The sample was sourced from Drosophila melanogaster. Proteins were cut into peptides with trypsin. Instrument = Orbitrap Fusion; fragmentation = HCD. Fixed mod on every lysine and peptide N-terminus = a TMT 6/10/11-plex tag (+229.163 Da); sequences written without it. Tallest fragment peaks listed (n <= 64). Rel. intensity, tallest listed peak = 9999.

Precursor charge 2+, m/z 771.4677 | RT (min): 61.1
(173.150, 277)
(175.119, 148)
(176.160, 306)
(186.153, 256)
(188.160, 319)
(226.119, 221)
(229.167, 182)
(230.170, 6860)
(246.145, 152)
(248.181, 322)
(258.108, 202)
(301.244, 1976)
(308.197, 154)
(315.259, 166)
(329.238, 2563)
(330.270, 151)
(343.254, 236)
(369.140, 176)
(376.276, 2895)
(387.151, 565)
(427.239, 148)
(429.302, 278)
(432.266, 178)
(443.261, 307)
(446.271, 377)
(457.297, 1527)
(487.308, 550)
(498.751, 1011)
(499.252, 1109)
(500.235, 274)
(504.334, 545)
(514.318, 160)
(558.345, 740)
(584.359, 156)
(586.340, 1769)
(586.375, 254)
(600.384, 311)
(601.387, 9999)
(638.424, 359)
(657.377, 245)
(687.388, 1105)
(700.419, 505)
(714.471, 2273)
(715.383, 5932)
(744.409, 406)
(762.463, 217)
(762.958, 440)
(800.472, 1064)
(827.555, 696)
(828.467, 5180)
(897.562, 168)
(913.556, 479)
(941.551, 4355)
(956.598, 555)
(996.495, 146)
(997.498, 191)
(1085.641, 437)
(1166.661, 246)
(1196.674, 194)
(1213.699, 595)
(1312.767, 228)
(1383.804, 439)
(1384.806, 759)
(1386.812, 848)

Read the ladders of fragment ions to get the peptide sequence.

Precursor m/z 771.4677, charge 2+, neutral mass 1540.921 Da.

y ions in order from the C-terminus, measured from water plus a proton (19.018):
y1 376.276: +357.258 = K(+229.16)
y2 504.334: +128.058 = Q
y3 601.387: +97.053 = P
y4 714.471: +113.084 = L/I
y5 827.555: +113.084 = L/I
y6 956.598: +129.043 = E
y7 1085.641: +129.043 = E
y8 1213.699: +128.058 = Q
Delta (MH+ - last y): 328.23 = V with the terminal +229.16

With a proton (1.007) as the starting point, the b ladder from the N-terminus reads:
b1 329.238: +328.231 = V with the terminal +229.16
b2 457.297: +128.059 = Q
b3 586.340: +129.043 = E
b4 715.383: +129.043 = E
b5 828.467: +113.084 = L/I
b6 941.551: +113.084 = L/I
b8 1166.661: +225.110 = possibly P + Q (order not shown)
Last b ion to MH+ minus water: 357.26 = K(+229.16)

Match = VQEEILPQK, mass (calc.) = 1540.923 Da. The ladders do not distinguish L from I.

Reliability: 99%
Fragment assignments:
* 376.276 = y1
* 504.334 = y2
* 601.387 = y3
* 714.471 = y4
* 827.555 = y5
* 956.598 = y6
* 1085.641 = y7
* 1213.699 = y8
* 329.238 = b1
* 457.297 = b2
* 586.340 = b3
* 715.383 = b4
* 828.467 = b5
* 941.551 = b6
* 1166.661 = b8
* 487.308 = y2-NH3
* 584.359 = y3-NH3
* 1196.674 = y8-NH3
* 301.244 = a1
* 429.302 = a2
* 558.345 = a3
* 687.388 = a4
* 800.472 = a5
* 913.556 = a6
* 762.463 = p-H2O(2+)
* 762.958 = p-NH3(2+)
* 226.119 = PQ internal
* 258.108 = QE internal
* 369.140 = QEE-H2O internal
* 387.151 = QEE internal
* 500.235 = QEEI internal
* 230.170 = cleaved tag